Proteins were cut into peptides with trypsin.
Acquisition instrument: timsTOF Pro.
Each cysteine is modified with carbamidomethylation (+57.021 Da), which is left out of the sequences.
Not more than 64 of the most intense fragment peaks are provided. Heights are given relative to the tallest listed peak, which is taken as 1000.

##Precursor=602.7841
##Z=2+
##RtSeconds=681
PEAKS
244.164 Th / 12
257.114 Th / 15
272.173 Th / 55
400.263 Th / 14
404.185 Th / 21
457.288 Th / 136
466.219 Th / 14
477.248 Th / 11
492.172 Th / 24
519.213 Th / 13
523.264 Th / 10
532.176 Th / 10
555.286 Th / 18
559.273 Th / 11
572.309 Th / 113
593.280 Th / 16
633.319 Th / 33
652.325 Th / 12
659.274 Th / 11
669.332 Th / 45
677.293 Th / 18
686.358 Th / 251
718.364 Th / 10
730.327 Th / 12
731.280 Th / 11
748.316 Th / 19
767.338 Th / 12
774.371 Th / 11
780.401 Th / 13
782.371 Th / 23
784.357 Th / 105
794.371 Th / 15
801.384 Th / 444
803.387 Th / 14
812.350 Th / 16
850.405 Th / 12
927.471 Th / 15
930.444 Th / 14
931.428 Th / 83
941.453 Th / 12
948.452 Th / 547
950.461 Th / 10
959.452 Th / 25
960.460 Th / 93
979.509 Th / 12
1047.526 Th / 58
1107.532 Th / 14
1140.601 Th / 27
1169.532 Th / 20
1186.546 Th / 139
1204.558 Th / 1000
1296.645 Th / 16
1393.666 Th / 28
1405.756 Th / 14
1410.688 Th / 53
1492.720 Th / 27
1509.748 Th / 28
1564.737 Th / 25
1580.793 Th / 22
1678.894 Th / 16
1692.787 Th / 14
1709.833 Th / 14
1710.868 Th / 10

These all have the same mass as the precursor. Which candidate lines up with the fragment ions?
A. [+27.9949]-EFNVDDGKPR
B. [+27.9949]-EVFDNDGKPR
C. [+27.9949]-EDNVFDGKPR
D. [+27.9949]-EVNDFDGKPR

Answer: B, [+27.9949]-EVFDNDGKPR. Matched fragment ions of the b and y series: 5 for A, 11 for B, 5 for C and 7 for D.

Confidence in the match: 0.90
Marked peaks: 257.114 (b2), 272.173 (y2), 400.263 (y3), 404.185 (b3), 457.288 (y4), 466.219 (y8-NH3^2), 492.172 (FDND internal), 519.213 (b4), 555.286 (y5-NH3), 572.309 (y5), 669.332 (y6-NH3), 686.358 (y6), 784.357 (y7-NH3), 801.384 (y7), 930.444 (y8-H2O), 931.428 (y8-NH3), 948.452 (y8), 1047.526 (y9), 1204.558 (parent)